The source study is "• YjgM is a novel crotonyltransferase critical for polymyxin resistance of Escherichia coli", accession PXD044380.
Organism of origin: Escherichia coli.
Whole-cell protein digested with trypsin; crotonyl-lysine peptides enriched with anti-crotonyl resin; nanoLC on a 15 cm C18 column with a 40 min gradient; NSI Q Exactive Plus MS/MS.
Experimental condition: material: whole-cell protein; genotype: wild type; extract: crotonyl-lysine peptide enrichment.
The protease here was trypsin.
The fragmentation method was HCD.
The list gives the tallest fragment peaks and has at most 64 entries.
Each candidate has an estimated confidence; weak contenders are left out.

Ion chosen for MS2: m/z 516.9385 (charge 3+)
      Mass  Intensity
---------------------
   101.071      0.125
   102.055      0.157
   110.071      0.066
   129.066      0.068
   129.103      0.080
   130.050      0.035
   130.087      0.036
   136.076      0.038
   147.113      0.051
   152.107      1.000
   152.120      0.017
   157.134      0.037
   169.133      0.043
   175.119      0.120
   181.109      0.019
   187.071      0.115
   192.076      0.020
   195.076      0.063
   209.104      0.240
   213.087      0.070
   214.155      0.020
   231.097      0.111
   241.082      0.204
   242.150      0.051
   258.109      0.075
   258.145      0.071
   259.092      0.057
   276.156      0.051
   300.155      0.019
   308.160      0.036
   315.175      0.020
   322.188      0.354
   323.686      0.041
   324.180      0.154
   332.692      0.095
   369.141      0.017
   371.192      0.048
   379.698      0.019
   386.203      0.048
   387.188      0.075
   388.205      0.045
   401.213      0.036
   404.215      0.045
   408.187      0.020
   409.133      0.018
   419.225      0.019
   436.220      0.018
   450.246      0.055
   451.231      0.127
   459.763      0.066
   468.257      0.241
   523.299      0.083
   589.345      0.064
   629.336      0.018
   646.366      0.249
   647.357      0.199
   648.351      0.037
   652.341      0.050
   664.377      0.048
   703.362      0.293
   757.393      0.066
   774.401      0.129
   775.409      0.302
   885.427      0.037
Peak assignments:
| m/z | ion |
|---|---|
| 101.071 | Q immonium |
| 102.055 | E immonium |
| 110.071 | H immonium |
| 129.103 | y(1)-H2O |
| 130.087 | y(1)-NH3 |
| 147.113 | y(1) |
| 181.109 | a(2) |
| 209.104 | b(2) |
| 258.109 | internal AGE |
| 258.145 | y(2)-H2O |
| 276.156 | y(2) |
| 300.155 | internal GEL |
| 315.175 | b(5)-H2O^2+ |
| 322.188 | b(3) |
| 324.180 | b(5)^2+ |
| 371.192 | internal ELQ |
| 379.698 | b(6)-NH3^2+ |
| 386.203 | y(3)-H2O |
| 387.188 | y(3)-NH3 |
| 388.205 | b(6)^2+ |
| 404.215 | y(3) |
| 451.231 | b(4) |
| 629.336 | b(5)-H2O |
| 647.357 | b(5) |
| 703.362 | y(6) |
| 757.393 | b(6)-H2O |
| 774.401 | y(7) |
| 775.409 | b(6) |
| 885.427 | y(8)-NH3 |
Putative peptide: AHIEK[+68.0262]QAGELQEK
Confidence in the match: very strong
Could also be: none in contention
Mods: crotonylation on K5
Elemental formula: C67H109N19O23
Calculated monoisotopic mass: 1547.7944 Da
Precursor mass error: -0.5 ppm
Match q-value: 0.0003
Species: Escherichia coli
Residues whose order the peaks leave open: A1-H2, G8-L10